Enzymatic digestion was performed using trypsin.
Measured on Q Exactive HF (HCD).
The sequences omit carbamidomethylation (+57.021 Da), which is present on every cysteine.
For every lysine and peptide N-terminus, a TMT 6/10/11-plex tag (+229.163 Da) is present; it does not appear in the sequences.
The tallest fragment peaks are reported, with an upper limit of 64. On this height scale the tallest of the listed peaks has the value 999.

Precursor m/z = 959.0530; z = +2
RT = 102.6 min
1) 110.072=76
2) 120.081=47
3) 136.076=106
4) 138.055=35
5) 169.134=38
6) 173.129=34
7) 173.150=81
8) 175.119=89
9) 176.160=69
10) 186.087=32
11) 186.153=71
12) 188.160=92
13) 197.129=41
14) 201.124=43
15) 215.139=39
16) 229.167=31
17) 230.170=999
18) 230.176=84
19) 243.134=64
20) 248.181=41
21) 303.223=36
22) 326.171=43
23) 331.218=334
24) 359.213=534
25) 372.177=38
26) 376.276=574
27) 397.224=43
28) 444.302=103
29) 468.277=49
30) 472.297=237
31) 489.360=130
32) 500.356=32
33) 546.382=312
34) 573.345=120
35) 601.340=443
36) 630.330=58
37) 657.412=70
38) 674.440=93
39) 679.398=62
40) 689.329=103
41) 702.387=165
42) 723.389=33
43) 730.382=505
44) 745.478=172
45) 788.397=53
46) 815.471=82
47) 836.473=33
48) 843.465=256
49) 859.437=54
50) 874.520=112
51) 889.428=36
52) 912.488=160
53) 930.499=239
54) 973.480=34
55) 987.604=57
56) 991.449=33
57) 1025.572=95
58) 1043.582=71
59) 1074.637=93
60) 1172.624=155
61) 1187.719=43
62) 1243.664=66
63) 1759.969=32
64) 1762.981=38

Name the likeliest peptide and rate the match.
  ELEELSLEAQGIK [99%]

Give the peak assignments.
376.276	y1
489.360	y2
546.382	y3
674.440	y4
745.478	y5
874.520	y6
987.604	y7
1074.637	y8
1187.719	y9
359.213	b1
472.297	b2
601.340	b3
730.382	b4
843.465	b5
930.499	b6
1043.582	b7
1172.624	b8
1243.664	b9
657.412	y4-NH3
912.488	b6-H2O
1025.572	b7-H2O
331.218	a1
444.302	a2
573.345	a3
702.387	a4
815.471	a5
173.129	int LS-CO
186.087	int QG
201.124	int LS
215.139	int LE-CO
243.134	int LE
372.177	int LEE
230.170	intact tag